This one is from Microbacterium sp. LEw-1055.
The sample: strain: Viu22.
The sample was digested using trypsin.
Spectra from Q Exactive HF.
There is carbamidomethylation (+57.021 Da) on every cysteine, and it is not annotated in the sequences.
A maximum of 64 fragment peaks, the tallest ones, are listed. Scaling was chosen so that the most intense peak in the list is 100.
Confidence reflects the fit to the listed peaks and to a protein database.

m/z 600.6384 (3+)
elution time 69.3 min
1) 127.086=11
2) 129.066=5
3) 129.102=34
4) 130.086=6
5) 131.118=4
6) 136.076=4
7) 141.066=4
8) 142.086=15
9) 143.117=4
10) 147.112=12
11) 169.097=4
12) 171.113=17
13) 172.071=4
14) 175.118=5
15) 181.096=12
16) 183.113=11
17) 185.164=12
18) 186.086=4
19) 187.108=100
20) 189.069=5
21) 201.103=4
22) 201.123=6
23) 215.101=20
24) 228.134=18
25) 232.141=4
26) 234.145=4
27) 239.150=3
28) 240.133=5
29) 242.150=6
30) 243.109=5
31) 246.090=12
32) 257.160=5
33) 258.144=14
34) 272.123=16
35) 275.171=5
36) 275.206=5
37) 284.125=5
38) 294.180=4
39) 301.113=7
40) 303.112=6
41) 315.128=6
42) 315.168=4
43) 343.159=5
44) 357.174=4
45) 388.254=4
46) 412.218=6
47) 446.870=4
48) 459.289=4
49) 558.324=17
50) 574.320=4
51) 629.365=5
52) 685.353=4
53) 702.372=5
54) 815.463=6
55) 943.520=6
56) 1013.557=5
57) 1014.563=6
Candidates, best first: {"MGGADLAGNPTLQDAIQK": 0.99}
Mods: none
Elemental formula: C75H126N22O27S
Mass error: +2.8 ppm
Bond coverage: 10 of 17
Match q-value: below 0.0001
Explained peaks: y1-H2O (129.10), y1-NH3 (130.09), y1 (147.11), b2 (189.07), b3 (246.09), y2-H2O (257.16), y2-NH3 (258.14), y2 (275.17), y3 (388.25), y4 (459.29), y5 (574.32), y6-NH3 (685.35), y6 (702.37), y7 (815.46), y9 (1013.56), y9 isotope (1014.56)
Probable co-eluting peptide: DVGAVICAAGSGLAPADKK, charge 3, m/z 600.65; its peaks: b2 (215.10), b3 (272.12), y2 (275.21), b4 (343.16), y5 (558.32), y10 (943.52)